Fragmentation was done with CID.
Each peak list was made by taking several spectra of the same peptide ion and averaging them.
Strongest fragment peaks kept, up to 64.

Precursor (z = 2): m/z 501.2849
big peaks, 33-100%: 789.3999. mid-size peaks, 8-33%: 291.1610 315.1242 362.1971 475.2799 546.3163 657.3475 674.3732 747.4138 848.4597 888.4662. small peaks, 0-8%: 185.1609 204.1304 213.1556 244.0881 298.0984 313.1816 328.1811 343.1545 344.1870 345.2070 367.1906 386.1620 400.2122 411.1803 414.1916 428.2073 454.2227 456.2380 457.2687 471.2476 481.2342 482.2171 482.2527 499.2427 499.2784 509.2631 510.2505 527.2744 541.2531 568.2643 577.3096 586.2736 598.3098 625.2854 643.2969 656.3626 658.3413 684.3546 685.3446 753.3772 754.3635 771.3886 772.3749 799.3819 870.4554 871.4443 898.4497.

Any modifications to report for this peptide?
No, there is none to report.

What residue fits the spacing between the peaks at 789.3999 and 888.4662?
The interval measures 99.0663 and matches valine (V), residue mass 99.0684.

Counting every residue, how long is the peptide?
It contains 10 residues.

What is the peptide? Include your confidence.
LVDQALASGK - 99%

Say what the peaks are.
789.3999 → y8
888.4662 → y9
546.3163 → y6
674.3732 → y7
362.1971 → y4
475.2799 → y5
315.1242 → int(DQA)
291.1610 → y3
657.3475 → y7-NH3
772.3749 → y8-NH3
428.2073 → int(DQAL)
658.3413 → y7-NH3 iso1
771.3886 → y8-H2O
244.0881 → int(DQ)
527.2744 → b5
328.1811 → b3
656.3626 → y7-H2O
213.1556 → b2
414.1916 → int(VDQA)
343.1545 → int(VDQ)
185.1609 → a2
871.4443 → y9-NH3
456.2380 → b4
344.1870 → y4-H2O
870.4554 → y9-H2O
204.1304 → y2
510.2505 → b5-NH3
509.2631 → b5-H2O
499.2784 → a5
313.1816 → int(QAL)
457.2687 → y5-H2O

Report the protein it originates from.
2,3-bisphosphoglycerate-independent phosphoglycerate mutase (P30792), residues 100 to 109.

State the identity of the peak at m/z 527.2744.
m/z 527.2744 is b5: the first 5 residues (LVDQA), charge 1+.

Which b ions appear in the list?
b2, b3, b4 and b5.

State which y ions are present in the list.
y2, y3, y4, y5, y6, y7, y8 and y9.